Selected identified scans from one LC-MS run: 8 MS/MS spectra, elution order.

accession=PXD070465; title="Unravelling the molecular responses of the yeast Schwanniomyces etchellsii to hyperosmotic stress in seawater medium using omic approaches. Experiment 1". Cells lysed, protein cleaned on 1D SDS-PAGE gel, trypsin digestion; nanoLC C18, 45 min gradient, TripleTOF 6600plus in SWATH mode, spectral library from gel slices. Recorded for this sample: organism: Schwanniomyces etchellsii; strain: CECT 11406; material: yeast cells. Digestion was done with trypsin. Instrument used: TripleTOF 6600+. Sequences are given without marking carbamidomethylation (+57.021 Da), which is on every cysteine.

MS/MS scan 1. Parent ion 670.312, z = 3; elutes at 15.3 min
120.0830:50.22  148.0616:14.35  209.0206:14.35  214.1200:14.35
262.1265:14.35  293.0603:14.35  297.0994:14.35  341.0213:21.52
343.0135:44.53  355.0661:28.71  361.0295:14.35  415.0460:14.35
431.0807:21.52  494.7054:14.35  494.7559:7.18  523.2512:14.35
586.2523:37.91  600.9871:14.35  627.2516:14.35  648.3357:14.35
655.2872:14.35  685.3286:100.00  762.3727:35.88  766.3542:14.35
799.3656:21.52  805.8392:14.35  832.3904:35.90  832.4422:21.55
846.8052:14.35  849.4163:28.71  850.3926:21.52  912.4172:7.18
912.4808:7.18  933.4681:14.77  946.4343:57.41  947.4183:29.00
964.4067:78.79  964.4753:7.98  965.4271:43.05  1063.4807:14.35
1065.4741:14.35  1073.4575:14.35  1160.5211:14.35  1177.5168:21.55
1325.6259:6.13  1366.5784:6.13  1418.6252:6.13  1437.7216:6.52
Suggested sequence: ERADNVFNVDSNGEVDTK, good, 90%
Peak labels:
imm. F	120.08
b9++	523.25
b5	586.25
b6	685.33
y7	762.37
b7	832.39
b8	946.43
y9	964.41
y10	1063.48
b10	1160.52
y11	1177.52
b13	1418.63

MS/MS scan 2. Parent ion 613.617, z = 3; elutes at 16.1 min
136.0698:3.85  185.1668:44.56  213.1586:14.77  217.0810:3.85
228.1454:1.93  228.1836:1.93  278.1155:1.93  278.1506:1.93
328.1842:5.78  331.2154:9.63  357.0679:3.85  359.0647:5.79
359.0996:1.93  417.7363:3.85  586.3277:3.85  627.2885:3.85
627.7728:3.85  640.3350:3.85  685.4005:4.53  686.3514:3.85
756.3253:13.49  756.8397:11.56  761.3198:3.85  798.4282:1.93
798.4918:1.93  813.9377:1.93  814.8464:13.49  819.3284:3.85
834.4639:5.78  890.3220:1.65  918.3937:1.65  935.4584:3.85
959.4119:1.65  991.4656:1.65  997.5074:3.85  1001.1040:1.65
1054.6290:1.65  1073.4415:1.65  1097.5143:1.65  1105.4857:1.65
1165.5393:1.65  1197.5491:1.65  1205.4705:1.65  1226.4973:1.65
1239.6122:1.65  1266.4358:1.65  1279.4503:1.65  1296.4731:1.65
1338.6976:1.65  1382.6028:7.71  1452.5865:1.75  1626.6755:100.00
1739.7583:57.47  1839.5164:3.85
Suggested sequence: VLDEEYEQLCNDRR, good, 90%
Peak labels:
a2	185.17
b2	213.16
b3	328.18
y2	331.22
y9++	627.29
y11++	756.33
y10	1382.60
y12	1626.68
y13	1739.76

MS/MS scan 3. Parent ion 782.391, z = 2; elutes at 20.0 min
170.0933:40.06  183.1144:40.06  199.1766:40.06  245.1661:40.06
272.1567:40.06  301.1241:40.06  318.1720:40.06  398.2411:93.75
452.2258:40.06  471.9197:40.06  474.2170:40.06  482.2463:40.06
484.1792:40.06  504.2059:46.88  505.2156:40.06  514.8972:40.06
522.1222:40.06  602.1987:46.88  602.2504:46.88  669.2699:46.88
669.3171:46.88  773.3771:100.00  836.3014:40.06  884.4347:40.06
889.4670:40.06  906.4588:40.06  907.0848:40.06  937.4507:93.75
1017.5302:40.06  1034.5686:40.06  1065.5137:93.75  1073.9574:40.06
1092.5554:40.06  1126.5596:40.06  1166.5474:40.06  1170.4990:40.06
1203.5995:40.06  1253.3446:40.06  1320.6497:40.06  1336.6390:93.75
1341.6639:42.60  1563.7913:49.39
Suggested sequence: QVGITQYINEENR, good, 90%
Peak labels:
b4	398.24
p-H2O++	773.38
y7	937.45
b9	1017.53
y8	1065.51
y9	1166.55
y11	1336.64
p	1563.79

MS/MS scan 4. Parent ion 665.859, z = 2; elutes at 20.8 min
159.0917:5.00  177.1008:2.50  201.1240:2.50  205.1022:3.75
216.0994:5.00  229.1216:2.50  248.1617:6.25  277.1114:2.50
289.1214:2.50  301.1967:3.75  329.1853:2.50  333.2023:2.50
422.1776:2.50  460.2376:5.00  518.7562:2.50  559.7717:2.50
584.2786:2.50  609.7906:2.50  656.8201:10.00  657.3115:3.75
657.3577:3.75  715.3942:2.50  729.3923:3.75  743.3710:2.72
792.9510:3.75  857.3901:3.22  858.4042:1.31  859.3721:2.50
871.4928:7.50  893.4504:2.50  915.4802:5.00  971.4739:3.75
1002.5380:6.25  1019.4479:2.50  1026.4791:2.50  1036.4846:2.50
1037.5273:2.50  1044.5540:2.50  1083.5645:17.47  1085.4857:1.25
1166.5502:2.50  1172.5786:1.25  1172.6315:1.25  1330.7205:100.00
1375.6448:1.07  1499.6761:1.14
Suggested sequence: SGALSWLRPDTK, good, 90%
Peak labels:
imm. W	159.09
b3	216.10
y2	248.16
b4	329.19
y4	460.24
b6-H2O	584.28
p-NH3++	657.36
b7	715.39
b8	871.49
y8	1002.54
b10	1083.56
p	1330.72

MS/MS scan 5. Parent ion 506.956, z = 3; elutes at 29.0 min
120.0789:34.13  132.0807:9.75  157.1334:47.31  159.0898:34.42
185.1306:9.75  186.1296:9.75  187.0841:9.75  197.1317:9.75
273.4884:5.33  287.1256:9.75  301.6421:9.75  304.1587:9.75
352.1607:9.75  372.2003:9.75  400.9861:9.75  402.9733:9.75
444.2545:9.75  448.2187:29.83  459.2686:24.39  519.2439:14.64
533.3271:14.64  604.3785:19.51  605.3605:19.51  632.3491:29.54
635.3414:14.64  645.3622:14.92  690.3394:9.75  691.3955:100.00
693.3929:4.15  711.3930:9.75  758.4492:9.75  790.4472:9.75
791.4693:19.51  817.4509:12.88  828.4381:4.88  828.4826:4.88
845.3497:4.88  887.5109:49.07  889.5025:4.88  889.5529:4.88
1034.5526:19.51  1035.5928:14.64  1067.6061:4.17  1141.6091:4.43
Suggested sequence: AISGGVFPVSAVLSSK, good, 90%
Peak labels:
imm. F	120.08
a2	157.13
b2	185.13
y5	533.33
y6	604.38
b7	632.35
y7	691.40
b8-H2O	711.39
y9	887.51
b12-H2O	1067.61

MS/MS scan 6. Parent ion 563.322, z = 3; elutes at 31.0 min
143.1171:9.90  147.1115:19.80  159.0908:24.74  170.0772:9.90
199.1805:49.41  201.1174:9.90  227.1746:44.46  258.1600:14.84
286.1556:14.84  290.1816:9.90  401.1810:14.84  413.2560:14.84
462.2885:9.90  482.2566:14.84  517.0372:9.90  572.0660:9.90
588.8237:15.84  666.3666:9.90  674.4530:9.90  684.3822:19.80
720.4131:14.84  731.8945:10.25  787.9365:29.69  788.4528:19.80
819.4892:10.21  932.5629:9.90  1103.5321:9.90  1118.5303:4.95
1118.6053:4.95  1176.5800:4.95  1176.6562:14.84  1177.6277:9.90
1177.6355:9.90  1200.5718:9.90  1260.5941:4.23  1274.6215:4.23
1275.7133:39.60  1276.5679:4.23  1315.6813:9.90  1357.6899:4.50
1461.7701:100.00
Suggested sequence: LLWVDELVHSHLVK, firm, 99%
Peak labels:
y1	147.11
imm. W	159.09
a2	199.18
b2	227.17
int WV-CO	258.16
int WV	286.16
int WVD	401.18
b3	413.26
y10++	588.82
y6	720.41
y13++	787.94
y7	819.49
y8	932.56
y10	1176.66
y11	1275.71
y12	1461.77

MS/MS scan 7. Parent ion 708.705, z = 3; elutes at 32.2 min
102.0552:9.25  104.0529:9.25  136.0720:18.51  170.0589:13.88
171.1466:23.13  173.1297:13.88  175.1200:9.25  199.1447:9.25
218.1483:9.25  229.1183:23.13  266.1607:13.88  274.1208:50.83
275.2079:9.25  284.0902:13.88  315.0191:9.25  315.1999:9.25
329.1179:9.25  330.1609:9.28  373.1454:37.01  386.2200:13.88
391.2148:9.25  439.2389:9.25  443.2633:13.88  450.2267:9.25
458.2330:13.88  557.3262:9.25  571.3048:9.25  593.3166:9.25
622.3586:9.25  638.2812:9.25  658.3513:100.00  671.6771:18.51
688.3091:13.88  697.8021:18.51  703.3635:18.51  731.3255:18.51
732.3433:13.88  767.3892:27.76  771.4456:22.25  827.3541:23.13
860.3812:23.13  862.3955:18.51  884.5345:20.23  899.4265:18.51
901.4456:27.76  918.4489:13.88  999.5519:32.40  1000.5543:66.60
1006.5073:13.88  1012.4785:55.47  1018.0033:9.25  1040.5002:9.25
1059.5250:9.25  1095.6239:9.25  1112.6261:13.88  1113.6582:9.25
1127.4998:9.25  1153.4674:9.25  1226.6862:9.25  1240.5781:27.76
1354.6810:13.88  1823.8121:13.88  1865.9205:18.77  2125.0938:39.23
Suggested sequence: IPIDVNDMNIDLLSISSHK, good, 90%
Peak labels:
imm. M	104.05
y2-H2O	266.16
y7++	386.22
y4	458.23
y6	658.35
b7	767.39
y7	771.45
y8	884.53
y9	999.55
b9	1012.48
y10-NH3	1095.62
y10	1112.63
y11	1226.69
b11	1240.58

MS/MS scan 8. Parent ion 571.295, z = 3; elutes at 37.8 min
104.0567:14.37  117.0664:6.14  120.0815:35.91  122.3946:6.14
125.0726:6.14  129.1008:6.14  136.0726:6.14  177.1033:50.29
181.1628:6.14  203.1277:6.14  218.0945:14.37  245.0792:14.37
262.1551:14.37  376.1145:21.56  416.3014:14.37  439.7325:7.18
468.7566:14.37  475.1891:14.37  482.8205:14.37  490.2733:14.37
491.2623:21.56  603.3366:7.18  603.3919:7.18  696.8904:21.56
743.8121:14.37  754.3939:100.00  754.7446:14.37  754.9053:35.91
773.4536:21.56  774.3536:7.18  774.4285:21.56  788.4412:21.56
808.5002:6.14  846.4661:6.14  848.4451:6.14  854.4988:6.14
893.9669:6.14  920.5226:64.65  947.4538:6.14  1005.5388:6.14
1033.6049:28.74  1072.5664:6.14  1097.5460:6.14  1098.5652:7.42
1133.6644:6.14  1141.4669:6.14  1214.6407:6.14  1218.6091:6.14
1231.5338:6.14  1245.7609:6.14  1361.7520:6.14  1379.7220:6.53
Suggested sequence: GFDEMVLFVEELRK, good, 90%
Peak labels:
imm. F	120.08
a2	177.10
int DE	245.08
y3	416.30
int DEMV	475.19
y11++	696.89
y12++	754.39
y6	773.45
b7-H2O	774.35
y7	920.52
y8	1033.60